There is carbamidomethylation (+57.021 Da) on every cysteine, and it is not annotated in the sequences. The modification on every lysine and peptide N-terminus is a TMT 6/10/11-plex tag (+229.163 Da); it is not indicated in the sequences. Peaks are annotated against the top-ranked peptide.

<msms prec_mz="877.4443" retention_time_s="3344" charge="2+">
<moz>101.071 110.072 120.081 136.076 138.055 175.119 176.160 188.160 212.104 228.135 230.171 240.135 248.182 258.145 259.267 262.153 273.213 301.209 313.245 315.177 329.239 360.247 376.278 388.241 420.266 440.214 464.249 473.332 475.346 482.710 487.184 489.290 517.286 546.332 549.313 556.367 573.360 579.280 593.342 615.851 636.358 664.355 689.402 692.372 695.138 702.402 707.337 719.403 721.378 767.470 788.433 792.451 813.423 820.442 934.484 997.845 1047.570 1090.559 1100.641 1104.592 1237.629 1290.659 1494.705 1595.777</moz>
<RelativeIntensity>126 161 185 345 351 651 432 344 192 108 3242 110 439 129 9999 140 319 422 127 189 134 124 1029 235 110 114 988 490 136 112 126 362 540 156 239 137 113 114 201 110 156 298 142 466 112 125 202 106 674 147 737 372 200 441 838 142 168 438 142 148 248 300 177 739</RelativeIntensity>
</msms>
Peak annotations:
120.081 → Imm-F
175.119 → y1
230.171 → whole tag
262.153 → y2
273.213 → a1
301.209 → b1
360.247 → a2
388.241 → b2
464.249 → y4
489.290 → a3
517.286 → b3
579.280 → y5
636.358 → a4
664.355 → b4
707.337 → y7
721.378 → b5
792.451 → a6
820.442 → b6
934.484 → b7
1047.570 → b8
1090.559 → y11
1104.592 → b9
1237.629 → y12
1290.659 → b11
Interpretation: ASEFGVNLGADTTSR
Conf.: firm
Runners-up: none in contention
PTMs: only the fixed ones
Share of listed intensity explained: 37%
Bonds covered: 13 of 14
Observed mass: 1752.874 Da
Specificity: one end was not made by the enzyme
Stretches of unproven order: none

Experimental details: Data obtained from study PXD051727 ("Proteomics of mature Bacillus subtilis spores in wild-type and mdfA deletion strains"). The analysed material came from Bacillus subtilis PY79. Recorded for this sample: strain: PY79; material: mature spores; extract: high pH reversed-phase peptide fraction; fraction: 3. The proteins were cleaved with trypsin. For these measurements the instrument was Orbitrap Fusion.